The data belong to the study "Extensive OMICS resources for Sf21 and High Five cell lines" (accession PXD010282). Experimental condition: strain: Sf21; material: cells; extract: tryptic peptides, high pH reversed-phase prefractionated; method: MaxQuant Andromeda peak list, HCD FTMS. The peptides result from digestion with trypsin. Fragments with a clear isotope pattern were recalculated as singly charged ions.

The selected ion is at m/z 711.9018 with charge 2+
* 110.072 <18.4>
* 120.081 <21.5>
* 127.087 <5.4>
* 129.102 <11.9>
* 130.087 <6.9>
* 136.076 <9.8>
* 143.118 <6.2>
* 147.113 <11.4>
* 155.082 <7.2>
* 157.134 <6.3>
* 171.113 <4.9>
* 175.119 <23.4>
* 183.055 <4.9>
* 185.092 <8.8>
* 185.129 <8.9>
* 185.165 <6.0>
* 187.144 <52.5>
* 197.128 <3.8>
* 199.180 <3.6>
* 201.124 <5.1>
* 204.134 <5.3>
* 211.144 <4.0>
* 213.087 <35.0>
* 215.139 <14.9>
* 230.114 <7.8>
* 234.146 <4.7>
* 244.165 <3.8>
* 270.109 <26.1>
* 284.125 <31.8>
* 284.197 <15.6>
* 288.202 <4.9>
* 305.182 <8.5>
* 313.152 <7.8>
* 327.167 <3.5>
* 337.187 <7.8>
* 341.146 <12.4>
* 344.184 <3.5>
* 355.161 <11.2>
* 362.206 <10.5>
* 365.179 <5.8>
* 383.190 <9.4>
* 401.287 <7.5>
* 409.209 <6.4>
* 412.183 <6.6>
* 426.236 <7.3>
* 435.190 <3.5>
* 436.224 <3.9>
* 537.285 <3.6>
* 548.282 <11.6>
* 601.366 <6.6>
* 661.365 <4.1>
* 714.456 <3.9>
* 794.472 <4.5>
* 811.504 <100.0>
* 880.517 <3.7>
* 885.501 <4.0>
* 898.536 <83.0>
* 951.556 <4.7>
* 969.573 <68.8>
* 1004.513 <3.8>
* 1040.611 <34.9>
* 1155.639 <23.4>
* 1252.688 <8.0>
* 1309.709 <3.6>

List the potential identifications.
LGPDAASPLAELIR (99%)

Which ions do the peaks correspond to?
127.087 is internal GP-CO, 143.118 is a2, 155.082 is internal GP, 157.134 is internal LA-CO, 171.113 is b2, 175.119 is y1, 185.092 is internal SP, 185.129 is internal LA, 211.144 is internal PL, 213.087 is internal PD, 230.114 is internal AAS, 270.109 is internal GPD, 284.125 is internal PDA, 288.202 is y2, 327.167 is internal AASP, 341.146 is internal GPDA, 355.161 is internal PDAA, 365.179 is b4-H2O, 383.190 is b4, 401.287 is y3, 436.224 is b5-H2O, 601.366 is y5, 714.456 is y6, 794.472 is y7-NH3, 811.504 is y7, 880.517 is y8-H2O, 898.536 is y8, 951.556 is y9-H2O, 969.573 is y9, 1004.513 is b11-H2O, 1040.611 is y10, 1155.639 is y11, 1252.688 is y12, 1309.709 is y13

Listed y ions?
y1, y2, y3, y5, y6, y7, y8, y9, y10, y11, y12 and y13.